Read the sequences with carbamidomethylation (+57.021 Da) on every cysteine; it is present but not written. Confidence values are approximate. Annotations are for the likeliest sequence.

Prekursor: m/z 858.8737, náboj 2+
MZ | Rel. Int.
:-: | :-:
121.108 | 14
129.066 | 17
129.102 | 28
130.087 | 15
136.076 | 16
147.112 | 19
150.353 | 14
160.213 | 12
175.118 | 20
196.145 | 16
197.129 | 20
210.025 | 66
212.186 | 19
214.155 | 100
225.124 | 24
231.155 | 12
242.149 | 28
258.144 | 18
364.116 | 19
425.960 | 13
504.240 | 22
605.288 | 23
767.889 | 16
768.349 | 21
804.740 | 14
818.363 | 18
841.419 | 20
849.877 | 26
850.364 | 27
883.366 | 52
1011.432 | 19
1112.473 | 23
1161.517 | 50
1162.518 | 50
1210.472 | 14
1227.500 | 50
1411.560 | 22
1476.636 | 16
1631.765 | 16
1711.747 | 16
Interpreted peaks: 147.11 -> y1 +K | 504.24 -> y4 +NNE | 605.29 -> y5 +T | 768.35 -> y6 +Y | 883.37 -> y7 +D | 1011.43 -> y8 +Q | 1227.50 -> y10 +DT | 242.15 -> b2 +QI | 129.10 -> y1-H2O | 130.09 -> y1-NH3 | 258.14 -> y2-H2O | 1210.47 -> y10-NH3 | 225.12 -> b2-NH3 | 214.16 -> a2 | 849.88 -> prec-H2O++ | 850.36 -> prec-NH3++ | 364.12 -> internal TM[Oxidation]D | 136.08 -> Imm-Y
Candidate: QITM[Oxidation]DTQDYTNNEK
Probability: 99%
Mods: oxidation on M4
Molecular formula: C69H109N19O30S
Calculated mass: 1715.7308 Da
Precursor mass error: +1.2 ppm
Intensity explained: 52%
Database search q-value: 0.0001
Residues whose order the peaks leave open: Q1-I2, T3-M4, D5-T6, N11-E13

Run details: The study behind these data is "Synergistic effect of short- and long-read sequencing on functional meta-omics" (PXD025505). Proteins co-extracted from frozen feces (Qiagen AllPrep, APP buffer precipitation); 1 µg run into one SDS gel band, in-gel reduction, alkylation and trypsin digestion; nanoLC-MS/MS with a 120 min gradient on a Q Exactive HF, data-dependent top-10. Experimental condition: organism: human gut metagenome; material: feces; clinical group: healthy; extract: protein fraction from sequential DNA/RNA/protein extraction, in-gel tryptic digest. Digestion of the proteins employed trypsin. What were the spectra measured on? Q Exactive HF.